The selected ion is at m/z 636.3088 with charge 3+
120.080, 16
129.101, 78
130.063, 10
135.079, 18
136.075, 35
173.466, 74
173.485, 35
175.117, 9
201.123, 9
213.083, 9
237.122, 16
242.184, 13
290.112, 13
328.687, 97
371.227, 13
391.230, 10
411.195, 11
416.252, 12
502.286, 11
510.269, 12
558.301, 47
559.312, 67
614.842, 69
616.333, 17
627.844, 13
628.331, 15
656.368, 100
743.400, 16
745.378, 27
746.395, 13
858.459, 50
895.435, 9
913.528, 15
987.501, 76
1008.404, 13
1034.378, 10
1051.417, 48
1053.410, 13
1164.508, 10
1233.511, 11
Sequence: (carb)-TYFSHWADLSPGGAQVK (low)
Neutral mass: 1905.905 Da
Peak annotations:
- y7, 656.368
- y7++, 328.687
- y1-H2O, 129.101
- y6, 559.312
- b8, 1051.417
- imm. Y, 136.075
- imm. F, 120.080
- y8, 743.400
- b2-H2O, 290.112
- int PGGAQ, 411.195
- b10-H2O, 1233.511
- b9, 1164.508

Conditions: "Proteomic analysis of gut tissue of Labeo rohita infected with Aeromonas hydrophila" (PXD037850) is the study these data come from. The material is from Labeo rohita. For digestion, trypsin was used. Acquisition details: instrument Orbitrap Fusion, fragmentation HCD.